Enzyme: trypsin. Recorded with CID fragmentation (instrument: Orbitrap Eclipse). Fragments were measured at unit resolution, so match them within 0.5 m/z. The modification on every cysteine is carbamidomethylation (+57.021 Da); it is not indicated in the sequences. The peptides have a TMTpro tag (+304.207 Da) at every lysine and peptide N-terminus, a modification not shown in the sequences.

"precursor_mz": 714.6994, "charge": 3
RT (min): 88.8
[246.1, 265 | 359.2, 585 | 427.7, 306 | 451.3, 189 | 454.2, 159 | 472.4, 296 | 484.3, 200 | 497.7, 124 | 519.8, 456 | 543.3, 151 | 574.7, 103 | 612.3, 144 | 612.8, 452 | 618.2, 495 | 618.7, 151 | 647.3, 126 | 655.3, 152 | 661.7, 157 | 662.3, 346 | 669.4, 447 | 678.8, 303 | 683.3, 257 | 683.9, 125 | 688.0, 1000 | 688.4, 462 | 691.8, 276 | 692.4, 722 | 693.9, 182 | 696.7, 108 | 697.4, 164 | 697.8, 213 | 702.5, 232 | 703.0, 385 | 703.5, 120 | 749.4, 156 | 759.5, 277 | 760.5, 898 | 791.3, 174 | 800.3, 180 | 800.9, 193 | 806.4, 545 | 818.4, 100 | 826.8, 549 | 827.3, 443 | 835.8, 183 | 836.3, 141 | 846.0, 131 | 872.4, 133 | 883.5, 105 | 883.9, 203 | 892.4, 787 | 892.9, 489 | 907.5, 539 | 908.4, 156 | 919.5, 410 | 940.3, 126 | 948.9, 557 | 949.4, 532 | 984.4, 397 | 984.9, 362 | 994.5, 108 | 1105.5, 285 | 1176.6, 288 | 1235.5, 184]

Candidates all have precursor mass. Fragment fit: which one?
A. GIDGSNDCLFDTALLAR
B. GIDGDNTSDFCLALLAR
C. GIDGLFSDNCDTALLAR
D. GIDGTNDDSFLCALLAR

C

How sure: 99%
Fragment annotation:
246.1	y2 +AR
359.2	y3 +L
472.4	y4 +L
543.3	y5 +A
759.5	y7 +DT
919.5	y8 +C
574.7	y10++ +DN
1235.5	y11 +S
618.2	y11++
691.8	y12++ +F
647.3	b4
760.5	b5 +L
907.5	b6 +F
994.5	b7 +S
612.3	b9++ +DN
800.3	b12++ +CDT
835.8	b13++ +A
892.4	b14++ +L
948.9	b15++ +L
984.4	b16++ +A
451.3	y8-H2O++
826.8	b13-H2O++
883.5	b14-H2O++
908.4	b6 iso1